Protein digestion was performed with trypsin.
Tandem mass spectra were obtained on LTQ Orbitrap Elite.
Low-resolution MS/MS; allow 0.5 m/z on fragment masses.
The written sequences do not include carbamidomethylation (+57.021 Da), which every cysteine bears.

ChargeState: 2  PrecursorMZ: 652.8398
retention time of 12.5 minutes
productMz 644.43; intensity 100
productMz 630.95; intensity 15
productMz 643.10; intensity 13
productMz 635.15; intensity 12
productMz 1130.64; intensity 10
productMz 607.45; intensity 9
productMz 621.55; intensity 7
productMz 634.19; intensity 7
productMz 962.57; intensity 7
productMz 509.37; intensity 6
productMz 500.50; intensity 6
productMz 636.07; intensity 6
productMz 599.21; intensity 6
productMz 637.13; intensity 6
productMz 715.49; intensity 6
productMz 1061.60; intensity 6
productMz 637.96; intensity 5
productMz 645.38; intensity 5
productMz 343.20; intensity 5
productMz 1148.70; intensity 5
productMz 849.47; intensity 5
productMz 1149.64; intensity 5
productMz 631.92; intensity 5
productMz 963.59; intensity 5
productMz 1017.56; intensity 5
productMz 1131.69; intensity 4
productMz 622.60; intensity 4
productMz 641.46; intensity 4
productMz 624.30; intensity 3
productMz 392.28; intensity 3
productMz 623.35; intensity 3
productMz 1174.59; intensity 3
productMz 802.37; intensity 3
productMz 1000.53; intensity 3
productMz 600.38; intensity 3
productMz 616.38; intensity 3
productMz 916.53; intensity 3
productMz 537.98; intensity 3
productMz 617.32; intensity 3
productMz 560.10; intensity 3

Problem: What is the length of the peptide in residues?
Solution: The peptide is 11 residues long.

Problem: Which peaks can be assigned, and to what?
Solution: b3 = 343.20; b5 = 616.38; b6 = 715.49; b7 = 802.37; y7 = 849.47; b8 = 916.53; y8 = 962.57; y8 isotope = 963.59; b9-NH3 = 1000.53; b9 = 1017.56; b10 = 1130.64; y10 = 1148.70

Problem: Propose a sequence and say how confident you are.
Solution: RGEICVSNTLR
Estimated probability: 99%
Lower-ranked matches: none found

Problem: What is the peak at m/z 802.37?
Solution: The signal at m/z 802.37 is annotated b7: the first 7 residues (RGEICVS), charge 1+.

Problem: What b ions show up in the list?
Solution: b3, b5, b6, b7, b8, b9 and b10.